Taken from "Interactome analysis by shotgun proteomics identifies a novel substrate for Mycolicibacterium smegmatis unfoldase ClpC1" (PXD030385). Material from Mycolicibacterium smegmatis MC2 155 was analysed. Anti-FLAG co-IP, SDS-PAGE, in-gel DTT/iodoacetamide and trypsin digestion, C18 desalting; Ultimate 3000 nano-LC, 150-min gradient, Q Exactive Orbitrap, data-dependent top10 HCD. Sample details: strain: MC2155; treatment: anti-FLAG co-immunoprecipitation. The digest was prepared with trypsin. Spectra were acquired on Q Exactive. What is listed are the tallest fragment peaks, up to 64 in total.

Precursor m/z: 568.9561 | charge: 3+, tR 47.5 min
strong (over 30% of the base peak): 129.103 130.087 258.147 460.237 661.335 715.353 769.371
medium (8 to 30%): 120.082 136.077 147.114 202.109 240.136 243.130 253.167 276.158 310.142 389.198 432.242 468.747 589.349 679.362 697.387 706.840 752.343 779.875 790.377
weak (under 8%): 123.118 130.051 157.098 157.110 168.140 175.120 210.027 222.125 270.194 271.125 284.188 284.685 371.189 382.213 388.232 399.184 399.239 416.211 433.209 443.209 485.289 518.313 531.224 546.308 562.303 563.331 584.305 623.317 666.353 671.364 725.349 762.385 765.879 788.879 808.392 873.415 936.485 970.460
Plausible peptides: {"RMTAPPDLREFDEK": "fairly high, 90%"}
Mods: none; Molecular formula: C73H117N21O24S; Theoretical neutral mass: 1703.8301 Da; Backbone bonds with an ion: 6 of 13; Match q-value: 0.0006; Protein: ATP-dependent Clp protease ATP-binding subunit ClpC1 (clpC1, A0R574); Species: Mycolicibacterium smegmatis; Stretches of unproven order: R1-T3, P5-D7, L8-E10, F11-D12
Fragment ions: imm. F at 120.082, y1-H2O at 129.103, y1-NH3 at 130.087, y1 at 147.114, y2-H2O at 258.147, int. LR at 270.194, b2-NH3 at 271.125, y2 at 276.158, int. PPD at 310.142, b3-H2O at 371.189, b3 at 389.198, int. LRE at 399.239, a4 at 432.242, b4-NH3 at 443.209, b4 at 460.237, y7++ at 468.747, int. LREF at 546.308, b10++ at 584.305, y10++ at 623.317, b12-NH3++ at 706.840, b12++ at 715.353, b7-NH3 at 752.343, y13-H2O++ at 765.879, b7 at 769.371, b13++ at 779.875, y7 at 936.485